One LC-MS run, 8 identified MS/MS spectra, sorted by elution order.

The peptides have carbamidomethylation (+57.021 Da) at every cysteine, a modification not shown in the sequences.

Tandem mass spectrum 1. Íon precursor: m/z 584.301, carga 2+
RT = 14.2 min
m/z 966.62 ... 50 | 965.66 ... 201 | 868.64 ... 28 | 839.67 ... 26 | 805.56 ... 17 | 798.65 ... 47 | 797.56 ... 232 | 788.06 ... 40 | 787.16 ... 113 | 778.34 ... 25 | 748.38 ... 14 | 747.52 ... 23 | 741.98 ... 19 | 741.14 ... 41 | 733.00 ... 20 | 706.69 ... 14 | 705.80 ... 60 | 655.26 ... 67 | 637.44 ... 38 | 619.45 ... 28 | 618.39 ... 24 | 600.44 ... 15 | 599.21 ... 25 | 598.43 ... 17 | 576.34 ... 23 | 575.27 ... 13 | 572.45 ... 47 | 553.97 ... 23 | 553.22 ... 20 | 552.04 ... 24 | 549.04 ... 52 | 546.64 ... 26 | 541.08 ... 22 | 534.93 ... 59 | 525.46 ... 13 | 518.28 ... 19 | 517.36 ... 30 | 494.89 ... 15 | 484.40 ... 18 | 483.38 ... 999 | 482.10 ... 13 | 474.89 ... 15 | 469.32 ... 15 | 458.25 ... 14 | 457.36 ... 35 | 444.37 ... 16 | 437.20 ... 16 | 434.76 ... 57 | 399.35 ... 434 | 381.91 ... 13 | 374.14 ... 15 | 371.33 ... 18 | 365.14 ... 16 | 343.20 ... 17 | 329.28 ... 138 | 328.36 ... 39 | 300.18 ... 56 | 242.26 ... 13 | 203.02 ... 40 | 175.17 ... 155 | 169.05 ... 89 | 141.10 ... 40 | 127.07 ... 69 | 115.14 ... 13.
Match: AMPAPQKDGPR (99%)
Modified residues: none | Order not fixed by the main ion series: P5-Q6, K7-D8, G9-R11
Assignments: 329.28: y3 +GPR, 572.45: y5 +KD, 797.56: y7 +PQ, 399.35: y7^2, 965.66: y9 +PA, 483.38: y9^2, 549.04: y10^2 +M, 203.02: b2 +AM, 300.18: b3 +P, 839.67: b8, 175.17: y1 or a2, 798.65: y7+i, 966.62: y9+i

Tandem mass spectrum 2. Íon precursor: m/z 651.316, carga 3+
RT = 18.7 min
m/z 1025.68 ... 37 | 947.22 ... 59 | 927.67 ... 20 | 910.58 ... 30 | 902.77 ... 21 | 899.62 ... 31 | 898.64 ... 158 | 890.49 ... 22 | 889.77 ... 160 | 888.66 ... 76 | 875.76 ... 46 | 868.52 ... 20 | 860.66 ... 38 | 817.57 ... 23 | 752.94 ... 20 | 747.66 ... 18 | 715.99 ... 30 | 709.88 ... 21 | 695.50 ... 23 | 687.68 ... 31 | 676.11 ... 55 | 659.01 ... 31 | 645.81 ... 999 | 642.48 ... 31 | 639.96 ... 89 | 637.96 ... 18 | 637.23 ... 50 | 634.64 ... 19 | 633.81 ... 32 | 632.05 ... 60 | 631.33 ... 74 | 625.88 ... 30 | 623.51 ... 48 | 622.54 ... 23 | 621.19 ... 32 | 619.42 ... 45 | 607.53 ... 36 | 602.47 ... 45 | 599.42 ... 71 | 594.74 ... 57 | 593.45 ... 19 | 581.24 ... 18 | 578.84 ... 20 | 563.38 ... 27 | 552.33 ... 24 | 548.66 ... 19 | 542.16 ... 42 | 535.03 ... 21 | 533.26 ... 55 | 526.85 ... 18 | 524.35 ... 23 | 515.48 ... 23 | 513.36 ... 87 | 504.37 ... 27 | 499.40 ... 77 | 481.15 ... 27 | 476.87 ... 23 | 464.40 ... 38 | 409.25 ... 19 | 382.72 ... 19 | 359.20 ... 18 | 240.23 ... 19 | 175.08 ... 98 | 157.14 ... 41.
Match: RGQMESGAAHYQTFGRR (99%)
Modified residues: none | Order not fixed by the main ion series: G2-E5, S6-A8, Y11-Q12, T13-R16
Assignments: 175.08: y1 +R, 927.67: y7, 676.11: y12^2, 898.64: y16^2, 602.47: b5, 817.57: b8 +SGA, 888.66: b9 +A, 1025.68: b10 +H, 513.36: b10^2, 659.01: b12^2 +YQ, 910.58: y7-17, 889.77: b16^2 or y16-18^2, 645.81: prec-18^3

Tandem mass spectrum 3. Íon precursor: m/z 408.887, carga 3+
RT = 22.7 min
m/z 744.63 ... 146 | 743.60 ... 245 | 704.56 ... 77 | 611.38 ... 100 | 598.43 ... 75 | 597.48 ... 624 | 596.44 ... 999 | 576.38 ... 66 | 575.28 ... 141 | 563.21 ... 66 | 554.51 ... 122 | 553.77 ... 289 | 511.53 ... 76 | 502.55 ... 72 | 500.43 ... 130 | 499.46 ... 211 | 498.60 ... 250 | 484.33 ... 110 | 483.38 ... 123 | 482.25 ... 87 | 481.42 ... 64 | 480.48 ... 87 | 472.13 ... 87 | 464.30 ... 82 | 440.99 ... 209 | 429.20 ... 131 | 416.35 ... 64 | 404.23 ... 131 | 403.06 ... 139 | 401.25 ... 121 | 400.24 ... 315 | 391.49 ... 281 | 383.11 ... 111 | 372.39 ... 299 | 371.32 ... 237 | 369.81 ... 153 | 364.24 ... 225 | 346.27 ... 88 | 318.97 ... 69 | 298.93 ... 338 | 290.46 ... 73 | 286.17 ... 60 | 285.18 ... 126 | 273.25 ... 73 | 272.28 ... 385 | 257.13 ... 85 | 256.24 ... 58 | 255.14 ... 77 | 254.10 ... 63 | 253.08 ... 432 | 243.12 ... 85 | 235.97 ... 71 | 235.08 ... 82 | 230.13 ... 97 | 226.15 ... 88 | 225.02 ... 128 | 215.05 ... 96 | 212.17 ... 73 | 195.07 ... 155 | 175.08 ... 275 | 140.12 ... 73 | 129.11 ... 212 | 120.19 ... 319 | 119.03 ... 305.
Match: TQDHFPKVPR (99%)
Modified residues: none | Order not fixed by the main ion series: T1-Q2
Assignments: 175.08: y1 +R, 272.28: y2 +P, 371.32: y3 +V, 499.46: y4 +K, 596.44: y5 +P, 298.93: y5^2, 743.60: y6 +F, 372.39: y6^2, 440.99: y7^2 +H, 498.60: y8^2 +D, 230.13: b2 +TQ, 482.25: b4 +DH, 255.14: y2-17, 212.17: b2-18, 464.30: b4-18, 611.38: b5-18, 403.06: prec-18^3, 120.19: imm F, 744.63: y6+i

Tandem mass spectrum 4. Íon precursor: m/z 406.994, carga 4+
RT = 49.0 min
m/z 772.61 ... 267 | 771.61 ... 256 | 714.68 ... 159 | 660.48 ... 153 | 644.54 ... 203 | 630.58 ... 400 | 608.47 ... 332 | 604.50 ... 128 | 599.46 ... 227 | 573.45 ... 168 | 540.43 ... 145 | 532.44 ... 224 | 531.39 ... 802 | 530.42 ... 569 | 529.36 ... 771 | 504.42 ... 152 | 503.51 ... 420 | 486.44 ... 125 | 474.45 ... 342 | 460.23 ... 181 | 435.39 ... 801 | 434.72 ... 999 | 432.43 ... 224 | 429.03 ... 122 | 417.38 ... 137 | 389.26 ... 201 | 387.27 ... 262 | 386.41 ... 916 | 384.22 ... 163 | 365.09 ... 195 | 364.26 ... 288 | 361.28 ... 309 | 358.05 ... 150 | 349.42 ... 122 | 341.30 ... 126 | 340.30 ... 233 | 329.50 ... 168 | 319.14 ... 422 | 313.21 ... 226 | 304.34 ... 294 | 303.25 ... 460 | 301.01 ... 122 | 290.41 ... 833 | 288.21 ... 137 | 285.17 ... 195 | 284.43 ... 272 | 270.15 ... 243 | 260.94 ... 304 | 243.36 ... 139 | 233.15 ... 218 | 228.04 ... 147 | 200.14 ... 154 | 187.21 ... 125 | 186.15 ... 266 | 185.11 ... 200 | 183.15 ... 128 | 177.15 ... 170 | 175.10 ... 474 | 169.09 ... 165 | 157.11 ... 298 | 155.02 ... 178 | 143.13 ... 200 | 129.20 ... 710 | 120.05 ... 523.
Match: IFVGINLPGGKPEKR (99%)
Modified residues: none | Order not fixed by the main ion series: I1-L7, G9-K11
Assignments: 175.10: y1 +R, 303.25: y2 +K, 432.43: y3 +E, 529.36: y4 +P, 386.41: y7^2 +GGK, 434.72: y8^2 +P, 290.41: y8^3, 157.11: y1-18, 233.15: a2, 389.26: a4, 120.05: imm F

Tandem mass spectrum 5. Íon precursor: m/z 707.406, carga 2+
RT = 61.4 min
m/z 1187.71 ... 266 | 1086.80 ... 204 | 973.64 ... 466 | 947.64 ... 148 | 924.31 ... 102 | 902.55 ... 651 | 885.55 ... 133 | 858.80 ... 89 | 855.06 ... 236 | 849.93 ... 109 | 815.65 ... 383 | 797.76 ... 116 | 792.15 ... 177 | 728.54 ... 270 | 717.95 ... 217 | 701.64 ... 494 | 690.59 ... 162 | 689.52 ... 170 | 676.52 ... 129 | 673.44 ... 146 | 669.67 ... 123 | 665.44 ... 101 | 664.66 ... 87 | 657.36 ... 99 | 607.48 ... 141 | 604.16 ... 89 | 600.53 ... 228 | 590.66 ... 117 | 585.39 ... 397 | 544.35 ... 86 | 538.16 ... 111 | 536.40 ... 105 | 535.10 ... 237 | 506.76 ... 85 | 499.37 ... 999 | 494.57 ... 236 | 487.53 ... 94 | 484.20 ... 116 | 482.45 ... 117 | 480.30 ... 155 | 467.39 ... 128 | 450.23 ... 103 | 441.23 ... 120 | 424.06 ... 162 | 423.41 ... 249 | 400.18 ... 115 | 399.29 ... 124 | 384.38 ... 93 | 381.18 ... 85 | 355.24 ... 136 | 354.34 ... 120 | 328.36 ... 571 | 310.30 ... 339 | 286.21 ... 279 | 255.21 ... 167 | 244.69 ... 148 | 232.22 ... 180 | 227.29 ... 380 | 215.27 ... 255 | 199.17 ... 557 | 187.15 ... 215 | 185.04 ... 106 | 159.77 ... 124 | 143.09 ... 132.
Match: LLTLASNTTPGLGR (99%)
Modified residues: none | Order not fixed by the main ion series: P10-L12, G13-R14
Assignments: 232.22: y2 +GR, 499.37: y5 +PGL, 600.53: y6 +T, 701.64: y7 +T, 815.65: y8 +N, 902.55: y9 +S, 973.64: y10 +A, 487.53: y10^2, 1086.80: y11 +L, 1187.71: y12 +T, 227.29: b2 +LL, 328.36: b3 +T, 215.27: y2-17, 384.38: y4-18, 885.55: y9-17, 310.30: b3-18, 423.41: b4-18, 199.17: a2

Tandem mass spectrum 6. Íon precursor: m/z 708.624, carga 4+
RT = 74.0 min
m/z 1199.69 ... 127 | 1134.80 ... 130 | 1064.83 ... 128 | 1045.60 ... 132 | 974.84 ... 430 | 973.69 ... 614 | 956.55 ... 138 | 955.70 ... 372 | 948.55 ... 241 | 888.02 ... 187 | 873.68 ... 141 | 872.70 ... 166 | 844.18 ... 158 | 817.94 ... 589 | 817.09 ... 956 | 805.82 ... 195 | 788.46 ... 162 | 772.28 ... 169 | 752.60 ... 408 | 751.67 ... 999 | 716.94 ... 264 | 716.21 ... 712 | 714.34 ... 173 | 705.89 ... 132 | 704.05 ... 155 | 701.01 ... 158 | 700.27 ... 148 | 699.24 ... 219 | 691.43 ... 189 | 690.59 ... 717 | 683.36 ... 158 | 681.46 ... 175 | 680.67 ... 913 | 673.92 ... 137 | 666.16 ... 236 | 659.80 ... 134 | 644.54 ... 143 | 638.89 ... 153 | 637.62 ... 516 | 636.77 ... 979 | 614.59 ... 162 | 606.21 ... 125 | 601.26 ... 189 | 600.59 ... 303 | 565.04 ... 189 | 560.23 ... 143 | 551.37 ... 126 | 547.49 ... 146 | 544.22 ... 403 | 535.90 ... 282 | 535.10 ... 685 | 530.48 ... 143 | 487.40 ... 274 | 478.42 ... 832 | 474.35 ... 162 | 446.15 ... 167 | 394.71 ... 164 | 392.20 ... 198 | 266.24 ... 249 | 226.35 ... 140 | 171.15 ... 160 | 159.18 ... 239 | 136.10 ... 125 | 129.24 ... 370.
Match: ARDYLAPVSLLMAASGNKPGQSGTIGEK (90%)
Modified residues: none | Order not fixed by the main ion series: A1-A6, P7-L10, S15-G23, T24-K28
Assignments: 547.49: y5, 680.67: y14^2, 716.21: y15^2 +A, 751.67: y16^2 +A, 817.09: y17^2 +M, 690.59: b6, 544.22: b10^2, 1199.69: b11 +L, 600.59: b11^2, 129.24: y1-18, 530.48: y5-17, 487.40: b9^2 or y10^2, 955.70: b9-18 or y10-18, 973.69: y10 or b9, 136.10: imm Y

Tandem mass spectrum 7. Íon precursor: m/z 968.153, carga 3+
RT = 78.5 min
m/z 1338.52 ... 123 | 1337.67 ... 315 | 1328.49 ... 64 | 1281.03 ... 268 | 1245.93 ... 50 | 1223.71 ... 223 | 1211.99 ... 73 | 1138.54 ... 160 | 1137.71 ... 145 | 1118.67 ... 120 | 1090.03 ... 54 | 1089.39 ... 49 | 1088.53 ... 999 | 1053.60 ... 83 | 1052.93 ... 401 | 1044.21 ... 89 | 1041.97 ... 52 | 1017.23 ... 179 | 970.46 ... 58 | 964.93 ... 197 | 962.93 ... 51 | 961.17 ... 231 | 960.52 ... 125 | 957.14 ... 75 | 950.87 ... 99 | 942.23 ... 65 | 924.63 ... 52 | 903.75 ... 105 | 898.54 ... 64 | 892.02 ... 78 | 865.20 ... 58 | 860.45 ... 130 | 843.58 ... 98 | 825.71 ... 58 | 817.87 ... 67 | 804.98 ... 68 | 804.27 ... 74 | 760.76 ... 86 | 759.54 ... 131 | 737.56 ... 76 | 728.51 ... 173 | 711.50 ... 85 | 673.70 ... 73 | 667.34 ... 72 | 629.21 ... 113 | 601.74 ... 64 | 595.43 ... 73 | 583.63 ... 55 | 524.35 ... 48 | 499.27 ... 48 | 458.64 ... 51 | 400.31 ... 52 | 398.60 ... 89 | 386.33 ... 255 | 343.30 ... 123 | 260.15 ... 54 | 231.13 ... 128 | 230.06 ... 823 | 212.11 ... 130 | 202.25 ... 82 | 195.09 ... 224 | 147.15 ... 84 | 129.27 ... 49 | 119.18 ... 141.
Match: TQLDGNVAALNAETGETVWKVENSDIK (99%)
Modified residues: none | Order not fixed by the main ion series: T1-Q2, D4-N6, A12-T17, W19-D25
Assignments: 147.15: y1 +K, 260.15: y2 +I, 1118.67: y9, 903.75: y16^2, 960.52: y17^2 +N, 1017.23: y18^2 +L, 1052.93: y19^2 +A, 1088.53: y20^2 +A, 1137.71: y21^2 +V, 1281.03: y24^2 +DGN, 1337.67: y25^2 +L, 892.02: y25^3, 230.06: b2 +TQ, 343.30: b3 +L, 629.21: b6 +DGN, 843.58: b17^2, 129.27: y1-18, 212.11: b2-18, 711.50: b7-17, 202.25: a2, 728.51: b7 or b15^2

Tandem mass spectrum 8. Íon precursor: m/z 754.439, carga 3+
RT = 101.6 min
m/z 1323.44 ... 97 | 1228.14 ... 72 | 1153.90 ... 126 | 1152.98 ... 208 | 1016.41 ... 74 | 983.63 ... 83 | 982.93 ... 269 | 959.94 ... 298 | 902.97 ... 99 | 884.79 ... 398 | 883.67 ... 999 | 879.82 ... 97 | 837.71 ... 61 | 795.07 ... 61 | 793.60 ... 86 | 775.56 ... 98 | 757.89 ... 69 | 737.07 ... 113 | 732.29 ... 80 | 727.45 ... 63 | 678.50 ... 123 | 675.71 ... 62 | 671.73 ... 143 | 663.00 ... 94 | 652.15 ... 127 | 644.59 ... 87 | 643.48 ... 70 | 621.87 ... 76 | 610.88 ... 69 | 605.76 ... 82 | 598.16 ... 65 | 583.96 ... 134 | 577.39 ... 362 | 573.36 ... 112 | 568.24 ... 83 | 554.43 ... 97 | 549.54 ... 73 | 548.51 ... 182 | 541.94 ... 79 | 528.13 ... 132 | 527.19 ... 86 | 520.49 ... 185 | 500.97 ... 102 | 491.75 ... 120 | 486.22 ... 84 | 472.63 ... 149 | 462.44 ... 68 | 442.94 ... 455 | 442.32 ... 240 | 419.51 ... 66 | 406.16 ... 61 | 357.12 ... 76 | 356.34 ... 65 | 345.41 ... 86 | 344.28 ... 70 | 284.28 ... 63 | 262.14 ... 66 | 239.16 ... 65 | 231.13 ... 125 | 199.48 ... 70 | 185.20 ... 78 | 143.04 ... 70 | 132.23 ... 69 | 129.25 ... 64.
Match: IRDAADGLAVLGILPDVNIVAR (90%)
Modified residues: none | Order not fixed by the main ion series: I1-V10, I13-D16, V17-N18, V20-R22
Assignments: 345.41: y3 +VAR, 671.73: y6 +VNI, 583.96: y11^2, 982.93: b10, 548.51: b11^2 +L, 1152.98: b12 +G, 902.97: b18^2, 568.24: b12-18^2, 883.67: y8 or b9, 1153.90: b12+i

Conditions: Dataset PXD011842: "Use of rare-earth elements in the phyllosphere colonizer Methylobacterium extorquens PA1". Sample source (organism): Methylorubrum extorquens PA1. The digest was prepared with trypsin. Spectra from Orbitrap Fusion, fragmentation method HCD. The fragment scans are low resolution (about ±0.5 m/z).